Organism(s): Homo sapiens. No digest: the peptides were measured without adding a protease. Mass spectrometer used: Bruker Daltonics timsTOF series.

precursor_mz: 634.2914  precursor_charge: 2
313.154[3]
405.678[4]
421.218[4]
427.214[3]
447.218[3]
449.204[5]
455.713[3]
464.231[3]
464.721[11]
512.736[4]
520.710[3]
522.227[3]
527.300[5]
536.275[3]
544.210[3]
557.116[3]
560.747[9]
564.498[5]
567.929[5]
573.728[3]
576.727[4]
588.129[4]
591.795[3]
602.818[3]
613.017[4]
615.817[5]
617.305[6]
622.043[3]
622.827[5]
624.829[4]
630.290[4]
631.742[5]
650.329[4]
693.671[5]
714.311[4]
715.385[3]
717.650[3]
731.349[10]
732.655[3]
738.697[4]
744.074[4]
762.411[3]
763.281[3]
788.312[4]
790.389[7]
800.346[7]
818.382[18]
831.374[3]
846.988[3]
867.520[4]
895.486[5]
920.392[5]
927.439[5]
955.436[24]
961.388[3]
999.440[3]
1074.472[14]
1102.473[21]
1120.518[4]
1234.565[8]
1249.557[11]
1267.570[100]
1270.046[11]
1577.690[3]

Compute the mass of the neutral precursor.
1266.568 Da, obtained as 2 × (m/z − 1.00728).

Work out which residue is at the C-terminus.
F, phenylalanine.

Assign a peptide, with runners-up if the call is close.
RYEPANSHFF
Conf.: 99%

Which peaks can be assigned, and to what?
y2 313.15
a3 421.22
b3 449.20
b5 617.31
b6-NH3 714.31
b6 731.35
a7 790.39
b7-H2O 800.35
b7 818.38
a8 927.44
b8 955.44
b9 1102.47
parent 1267.57

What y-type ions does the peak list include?
y2.

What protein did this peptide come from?
WD repeat and FYVE domain-containing protein 3 (WDFY3, Q8IZQ1), residues 697 to 706.

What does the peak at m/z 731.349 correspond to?
The peak at m/z 731.349 belongs to b6, i.e. the first 6 residues (RYEPAN), charge 1+.

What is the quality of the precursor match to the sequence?
Theory gives m/z 634.2964; the error is then -7.8 ppm.